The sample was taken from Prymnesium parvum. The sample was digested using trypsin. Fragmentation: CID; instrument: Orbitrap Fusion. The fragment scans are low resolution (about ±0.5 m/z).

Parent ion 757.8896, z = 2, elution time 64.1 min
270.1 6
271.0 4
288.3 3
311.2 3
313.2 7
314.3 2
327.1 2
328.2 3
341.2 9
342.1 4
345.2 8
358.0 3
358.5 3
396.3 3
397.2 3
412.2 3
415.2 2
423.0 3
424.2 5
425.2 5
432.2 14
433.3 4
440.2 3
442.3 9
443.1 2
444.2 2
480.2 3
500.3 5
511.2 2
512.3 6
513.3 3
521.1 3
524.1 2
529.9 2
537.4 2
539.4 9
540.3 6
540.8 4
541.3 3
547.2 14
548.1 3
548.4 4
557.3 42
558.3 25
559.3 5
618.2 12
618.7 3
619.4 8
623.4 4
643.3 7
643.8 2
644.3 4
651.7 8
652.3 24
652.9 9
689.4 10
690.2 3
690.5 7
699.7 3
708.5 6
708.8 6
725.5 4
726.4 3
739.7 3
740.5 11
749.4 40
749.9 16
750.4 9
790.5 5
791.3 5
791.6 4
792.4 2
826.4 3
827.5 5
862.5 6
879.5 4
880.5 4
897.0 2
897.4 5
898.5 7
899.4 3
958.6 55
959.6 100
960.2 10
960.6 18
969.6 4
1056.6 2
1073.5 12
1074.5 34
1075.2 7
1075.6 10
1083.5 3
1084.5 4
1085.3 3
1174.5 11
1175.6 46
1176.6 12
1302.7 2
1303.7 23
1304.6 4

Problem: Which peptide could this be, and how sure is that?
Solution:
1) VLGATDPATAADGSLR | secure

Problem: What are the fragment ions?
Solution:
  288.3 y2
  313.2 a4
  341.2 b4
  415.2 y4-NH3
  424.2 b5-H2O
  432.2 y4
  433.3 y4 iso1
  442.3 b5
  443.1 b5 iso1
  539.4 b6-H2O
  547.2 y5
  548.1 y5 iso1
  557.3 b6
  618.2 y6
  652.3 y14²⁺
  689.4 y7
  725.5 b8
  826.4 b9
  879.5 b10-H2O
  897.4 b10
  958.6 y10
  1073.5 y11
  1083.5 b12
  1174.5 y12
  1302.7 y14

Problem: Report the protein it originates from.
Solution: Nucleoside-diphosphate kinase (AB1Y20_013853, A0AB34IGK2), residues 110 to 125.